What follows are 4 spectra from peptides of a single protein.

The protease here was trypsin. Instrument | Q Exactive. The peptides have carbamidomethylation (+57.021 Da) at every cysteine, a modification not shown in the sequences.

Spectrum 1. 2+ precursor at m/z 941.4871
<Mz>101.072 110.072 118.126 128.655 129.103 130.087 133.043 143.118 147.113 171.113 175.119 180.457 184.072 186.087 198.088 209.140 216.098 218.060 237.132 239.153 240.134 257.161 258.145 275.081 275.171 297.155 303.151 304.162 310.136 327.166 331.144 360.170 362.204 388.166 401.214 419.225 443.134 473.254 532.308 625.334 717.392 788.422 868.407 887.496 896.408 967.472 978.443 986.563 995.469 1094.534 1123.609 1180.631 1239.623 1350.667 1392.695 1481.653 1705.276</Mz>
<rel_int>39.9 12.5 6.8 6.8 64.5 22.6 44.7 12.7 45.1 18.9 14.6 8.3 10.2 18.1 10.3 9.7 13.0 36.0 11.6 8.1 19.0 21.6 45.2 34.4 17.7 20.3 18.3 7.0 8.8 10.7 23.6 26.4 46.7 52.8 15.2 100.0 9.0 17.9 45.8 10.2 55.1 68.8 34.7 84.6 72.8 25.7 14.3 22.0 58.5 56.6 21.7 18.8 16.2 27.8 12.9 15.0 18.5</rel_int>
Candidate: IGCGINSGHVVAGQIGSQK (99%)
Annotation:
| m/z | ion |
|---|---|
| 147.113 | y(1) |
| 275.171 | y(2) |
| 362.204 | y(3) |
| 419.225 | y(4) |
| 532.308 | y(5) |
| 717.392 | y(7) |
| 788.422 | y(8) |
| 887.496 | y(9) |
| 986.563 | y(10) |
| 1123.609 | y(11) |
| 1180.631 | y(12) |
| 171.113 | b(2) |
| 331.144 | b(3) |
| 388.166 | b(4) |
| 896.408 | b(9) |
| 995.469 | b(10) |
| 1094.534 | b(11) |
| 1350.667 | b(14) |
| 129.103 | y(1)-H2O |
| 130.087 | y(1)-NH3 |
| 257.161 | y(2)-H2O |
| 258.145 | y(2)-NH3 |
| 401.214 | y(4)-H2O |
| 625.334 | y(13)-H2O++ |
| 978.443 | b(10)-NH3 |
| 143.118 | a(2) |
| 303.151 | a(3) |
| 360.170 | a(4) |
| 868.407 | a(9) |
| 967.472 | a(10) |
| 186.087 | internal GQ |
| 198.088 | internal SQ-H2O |
| 209.140 | internal HV-CO |
| 216.098 | internal SQ |
| 218.060 | internal GC |
| 237.132 | internal HV |
| 275.081 | internal GCG |
| 101.072 | imm(Q) |
| 110.072 | imm(H) |
| 133.043 | imm(C(cam)) |

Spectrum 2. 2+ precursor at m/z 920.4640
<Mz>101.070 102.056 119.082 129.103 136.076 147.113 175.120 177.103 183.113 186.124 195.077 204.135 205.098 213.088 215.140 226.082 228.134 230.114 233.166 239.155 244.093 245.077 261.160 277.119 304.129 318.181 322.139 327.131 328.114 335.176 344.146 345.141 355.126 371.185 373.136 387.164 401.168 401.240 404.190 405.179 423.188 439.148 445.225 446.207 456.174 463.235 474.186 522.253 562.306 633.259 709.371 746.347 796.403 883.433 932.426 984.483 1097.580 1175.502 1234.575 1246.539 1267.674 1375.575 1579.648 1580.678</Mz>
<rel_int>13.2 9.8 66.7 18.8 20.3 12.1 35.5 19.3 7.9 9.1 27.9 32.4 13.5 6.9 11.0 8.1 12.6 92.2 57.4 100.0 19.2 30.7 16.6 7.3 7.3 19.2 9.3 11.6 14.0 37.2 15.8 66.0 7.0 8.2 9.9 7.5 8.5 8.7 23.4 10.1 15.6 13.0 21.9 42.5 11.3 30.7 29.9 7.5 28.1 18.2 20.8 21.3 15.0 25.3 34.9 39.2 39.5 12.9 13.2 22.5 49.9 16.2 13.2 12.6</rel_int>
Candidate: TQDEVGLLTSSFVQMGK (99%)
Annotation:
| m/z | ion |
|---|---|
| 147.113 | y(1) |
| 204.135 | y(2) |
| 335.176 | y(3) |
| 463.235 | y(4) |
| 562.306 | y(5) |
| 709.371 | y(6) |
| 796.403 | y(7) |
| 883.433 | y(8) |
| 984.483 | y(9) |
| 1267.674 | y(12) |
| 230.114 | b(2) |
| 345.141 | b(3) |
| 474.186 | b(4) |
| 129.103 | y(1)-H2O |
| 186.124 | y(2)-H2O |
| 445.225 | y(4)-H2O |
| 446.207 | y(4)-NH3 |
| 213.088 | b(2)-NH3 |
| 327.131 | b(3)-H2O |
| 328.114 | b(3)-NH3 |
| 456.174 | b(4)-H2O |
| 215.140 | internal LT |
| 228.134 | internal VQ |
| 244.093 | internal QD |
| 245.077 | internal DE |
| 304.129 | internal SSF-H2O |
| 322.139 | internal SSF |
| 344.146 | internal DEV |
| 355.126 | internal QDE-H2O |
| 373.136 | internal QDE |
| 401.168 | internal DEVG |
| 423.188 | internal TSSF |
| 101.070 | imm(Q) |
| 102.056 | imm(E) |
Further peaks fit a co-eluting peptide: FIGFEANEWLNDNDR, charge 2, m/z 920.42; its peaks: y(1) 175.120, b(2) 261.160, b(3) 318.181, y(3) 404.190, y(5) 633.259, y(6) 746.347, y(7) 932.426, y(9) 1175.502, y(10) 1246.539

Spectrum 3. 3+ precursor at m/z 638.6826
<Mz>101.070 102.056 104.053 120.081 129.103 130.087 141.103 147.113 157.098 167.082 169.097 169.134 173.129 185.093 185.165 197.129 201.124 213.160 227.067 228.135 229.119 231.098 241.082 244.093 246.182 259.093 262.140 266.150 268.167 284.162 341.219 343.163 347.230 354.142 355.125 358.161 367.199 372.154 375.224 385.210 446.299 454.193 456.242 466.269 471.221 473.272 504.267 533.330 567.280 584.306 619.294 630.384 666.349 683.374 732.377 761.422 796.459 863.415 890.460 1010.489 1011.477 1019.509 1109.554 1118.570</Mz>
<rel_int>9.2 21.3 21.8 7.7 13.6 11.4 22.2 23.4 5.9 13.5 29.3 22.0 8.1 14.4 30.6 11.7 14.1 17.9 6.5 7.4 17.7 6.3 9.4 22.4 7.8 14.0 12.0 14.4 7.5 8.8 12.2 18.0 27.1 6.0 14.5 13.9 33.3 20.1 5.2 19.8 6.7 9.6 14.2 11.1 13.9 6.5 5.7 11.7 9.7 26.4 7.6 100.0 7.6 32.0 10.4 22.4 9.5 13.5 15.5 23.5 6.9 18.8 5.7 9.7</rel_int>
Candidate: LVQDQVLVEEMPSVTVK (99%)
Annotation:
| m/z | ion |
|---|---|
| 147.113 | y(1) |
| 246.182 | y(2) |
| 347.230 | y(3) |
| 446.299 | y(4) |
| 533.330 | y(5) |
| 630.384 | y(6) |
| 761.422 | y(7) |
| 890.460 | y(8) |
| 1019.509 | y(9) |
| 1118.570 | y(10) |
| 213.160 | b(2) |
| 341.219 | b(3) |
| 456.242 | b(4) |
| 584.306 | b(5) |
| 683.374 | b(6) |
| 796.459 | b(7) |
| 129.103 | y(1)-H2O |
| 130.087 | y(1)-NH3 |
| 567.280 | b(5)-NH3 |
| 666.349 | b(6)-NH3 |
| 185.165 | a(2) |
| 157.098 | internal PS-CO |
| 167.082 | internal PS-H2O |
| 173.129 | internal VT-CO |
| 185.093 | internal PS |
| 201.124 | internal VT |
| 228.135 | internal VQ |
| 229.119 | internal VE |
| 231.098 | internal EE-CO |
| 241.082 | internal EE-H2O |
| 244.093 | internal QD |
| 259.093 | internal EE |
| 266.150 | internal PSV-H2O |
| 284.162 | internal PSV |
| 343.163 | internal VQD |
| 358.161 | internal VEE |
| 372.154 | internal QDQ |
| 385.210 | internal PSVT |
| 471.221 | internal VQDQ |
| 101.070 | imm(Q) |
| 102.056 | imm(E) |
| 104.053 | imm(M) |
Further peaks fit a co-eluting peptide: APVFMIDEIDK, charge 2, m/z 639.33; its peaks: b(2) 169.097, y(2) 262.140, b(3) 268.167, y(3) 375.224, y(4) 504.267, y(5) 619.294, y(6) 732.377, y(7) 863.415, y(8) 1010.489, y(9) 1109.554

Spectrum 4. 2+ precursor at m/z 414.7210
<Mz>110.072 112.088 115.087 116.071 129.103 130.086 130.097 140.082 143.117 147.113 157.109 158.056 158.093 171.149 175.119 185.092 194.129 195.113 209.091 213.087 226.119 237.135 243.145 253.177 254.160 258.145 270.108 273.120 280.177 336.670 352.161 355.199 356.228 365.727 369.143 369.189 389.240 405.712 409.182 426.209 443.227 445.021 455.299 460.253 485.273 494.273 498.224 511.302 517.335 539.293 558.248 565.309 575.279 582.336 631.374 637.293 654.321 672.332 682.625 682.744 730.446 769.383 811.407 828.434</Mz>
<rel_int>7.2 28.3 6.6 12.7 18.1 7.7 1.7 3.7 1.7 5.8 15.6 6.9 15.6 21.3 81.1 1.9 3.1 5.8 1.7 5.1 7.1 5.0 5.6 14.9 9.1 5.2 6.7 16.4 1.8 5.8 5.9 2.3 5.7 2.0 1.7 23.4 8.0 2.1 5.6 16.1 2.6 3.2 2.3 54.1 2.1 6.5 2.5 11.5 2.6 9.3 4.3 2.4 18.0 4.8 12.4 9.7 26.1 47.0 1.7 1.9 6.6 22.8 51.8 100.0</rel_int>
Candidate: RPDGIDR (99%)
Annotation:
| m/z | ion |
|---|---|
| 175.119 | y(1) |
| 460.253 | y(4) |
| 575.279 | y(5) |
| 672.332 | y(6) |
| 336.670 | y(6)++ |
| 254.160 | b(2) |
| 369.189 | b(3) |
| 426.209 | b(4) |
| 539.293 | b(5) |
| 654.321 | b(6) |
| 157.109 | y(1)-H2O |
| 158.093 | y(1)-NH3 |
| 273.120 | y(2)-NH3 |
| 443.227 | y(4)-NH3 |
| 558.248 | y(5)-NH3 |
| 237.135 | b(2)-NH3 |
| 352.161 | b(3)-NH3 |
| 409.182 | b(4)-NH3 |
| 637.293 | b(6)-NH3 |
| 511.302 | a(5) |
| 405.712 | precursor-H2O++ |
| 828.434 | precursor |
| 185.092 | internal PD-CO |
| 213.087 | internal PD |
| 270.108 | internal PDG |
| 498.224 | internal PDGID |
| 112.088 | imm(R-NH3) |

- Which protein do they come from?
  HAMP domain-containing protein (HMPREF9195_01860, A0AA87TEF3, Treponema medium).

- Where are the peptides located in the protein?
  RPDGIDR (128-134), TQDEVGLLTSSFVQMGK (357-373), IGCGINSGHVVAGQIGSQK (511-529), LVQDQVLVEEMPSVTVK (566-582).

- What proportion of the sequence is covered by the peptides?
  Covered: 60 of 643 residues = 9%.